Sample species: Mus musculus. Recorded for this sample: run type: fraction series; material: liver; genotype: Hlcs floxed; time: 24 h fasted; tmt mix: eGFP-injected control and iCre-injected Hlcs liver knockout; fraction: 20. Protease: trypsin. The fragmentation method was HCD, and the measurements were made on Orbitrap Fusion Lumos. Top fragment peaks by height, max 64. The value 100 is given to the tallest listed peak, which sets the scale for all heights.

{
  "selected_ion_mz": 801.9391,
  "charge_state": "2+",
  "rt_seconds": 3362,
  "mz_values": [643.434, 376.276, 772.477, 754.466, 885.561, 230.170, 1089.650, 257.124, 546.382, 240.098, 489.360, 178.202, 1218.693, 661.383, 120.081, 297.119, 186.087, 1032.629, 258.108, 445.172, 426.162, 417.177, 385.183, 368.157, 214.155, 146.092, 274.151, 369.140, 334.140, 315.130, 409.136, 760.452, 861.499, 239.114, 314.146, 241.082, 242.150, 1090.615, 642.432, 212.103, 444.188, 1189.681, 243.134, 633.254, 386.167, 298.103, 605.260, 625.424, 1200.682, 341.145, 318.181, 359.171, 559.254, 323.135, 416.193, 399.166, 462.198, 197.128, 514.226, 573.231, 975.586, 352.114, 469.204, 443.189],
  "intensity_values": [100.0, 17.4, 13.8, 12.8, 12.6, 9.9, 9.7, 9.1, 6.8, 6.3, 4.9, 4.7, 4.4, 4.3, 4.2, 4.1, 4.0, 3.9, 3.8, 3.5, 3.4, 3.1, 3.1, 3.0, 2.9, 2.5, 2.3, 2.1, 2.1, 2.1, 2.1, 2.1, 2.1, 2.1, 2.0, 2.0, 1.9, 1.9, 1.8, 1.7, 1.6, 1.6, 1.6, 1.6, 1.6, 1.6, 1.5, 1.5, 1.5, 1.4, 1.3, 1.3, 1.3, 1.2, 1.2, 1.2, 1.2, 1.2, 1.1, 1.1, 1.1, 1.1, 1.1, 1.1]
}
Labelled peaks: 376.276 is y1, 489.360 is y2, 546.382 is y3, 643.434 is y4, 772.477 is y5, 885.561 is y6, 1032.629 is y7, 1089.650 is y8, 1218.693 is y9, 257.124 is b3, 385.183 is b4, 514.226 is b5, 625.424 is y4-18, 754.466 is y5-18, 1200.682 is y9-18, 239.114 is b3-18, 240.098 is b3-17, 368.157 is b4-17, 186.087 is GQ internal, 243.134 is LE internal, 258.108 is QE internal, 297.119 is QEG-18 internal, 314.146 is GQQ internal, 315.130 is QEG internal, 318.181 is GFL internal, 334.140 is EGF internal, 386.167 is QQE internal, 443.189 is GQQE internal, 462.198 is QEGF internal, 120.081 is immonium F, 230.170 is intact tag
ID: AGQQEGFLEPGLK(+229.16)
How sure: confident
Other candidates: none
Modified residues: a TMT 6/10/11-plex tag on K13 | Protein's organism: Mus musculus | Order not fixed by the main ion series: A1-Q3